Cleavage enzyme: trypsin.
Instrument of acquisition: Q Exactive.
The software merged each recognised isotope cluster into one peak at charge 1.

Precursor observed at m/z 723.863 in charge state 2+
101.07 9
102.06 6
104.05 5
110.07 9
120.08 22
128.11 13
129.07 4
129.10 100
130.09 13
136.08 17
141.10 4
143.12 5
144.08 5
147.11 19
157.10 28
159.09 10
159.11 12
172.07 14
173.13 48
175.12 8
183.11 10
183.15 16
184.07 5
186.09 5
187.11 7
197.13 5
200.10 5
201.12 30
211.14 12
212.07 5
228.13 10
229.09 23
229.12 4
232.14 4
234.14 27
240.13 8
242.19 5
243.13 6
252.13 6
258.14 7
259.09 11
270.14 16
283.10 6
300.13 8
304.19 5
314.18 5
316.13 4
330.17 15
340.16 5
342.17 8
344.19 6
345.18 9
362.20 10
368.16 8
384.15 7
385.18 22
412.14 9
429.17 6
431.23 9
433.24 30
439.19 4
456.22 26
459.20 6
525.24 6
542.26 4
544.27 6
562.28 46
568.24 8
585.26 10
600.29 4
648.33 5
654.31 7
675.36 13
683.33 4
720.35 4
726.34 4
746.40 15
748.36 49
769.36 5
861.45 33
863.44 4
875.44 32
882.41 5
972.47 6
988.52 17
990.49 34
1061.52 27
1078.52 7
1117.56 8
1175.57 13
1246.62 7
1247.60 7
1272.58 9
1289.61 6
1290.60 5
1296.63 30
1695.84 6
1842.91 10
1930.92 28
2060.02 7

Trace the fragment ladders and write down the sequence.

For the precursor at m/z 723.863 in charge state 2+, the neutral mass is 1445.711 Da.

y ladder, starting at 19.018 for water plus a proton, read from the C-terminus:
y1 175.12: +156.10 = R
y2 232.14: +57.02 = G
y4 431.23: +199.09 = a gap consistent with A + Q
y5 562.28: +131.05 = M
y6 675.36: +113.08 = L/I
y7 746.40: +71.04 = A
y8 875.44: +129.04 = E
y9 988.52: +113.08 = L/I
y10 1117.56: +129.04 = E
Difference between MH+ and the last y ion: 329.16 = an unassigned stretch

Series: b; read from: N-terminus; start: a proton (1.007):
b2 201.12: +200.11 = a gap consistent with L/I + S, or T + V
b3 330.17: +129.05 = E
b4 459.20: +129.03 = E

These steps get as far as [200.11 Da]EELEALM[199.09 Da]GR, leaving the gaps open. Read L as L or I.

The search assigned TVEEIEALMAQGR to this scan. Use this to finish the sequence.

200.11 = TV (calculated 200.116)
199.09 = AQ (calculated 199.096)
Peptide mass: 1445.718 Da (calculated).

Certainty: very strong
Identified fragments: 175.12 [y1], 232.14 [y2], 431.23 [y4], 562.28 [y5], 675.36 [y6], 746.40 [y7], 875.44 [y8], 988.52 [y9], 1117.56 [y10], 1246.62 [y11], 201.12 [b2], 330.17 [b3], 459.20 [b4], 183.11 [b2-H2O], 683.33 [b6-H2O], 173.13 [a2], 101.07 [imm. Q], 102.06 [imm. E], 104.05 [imm. M]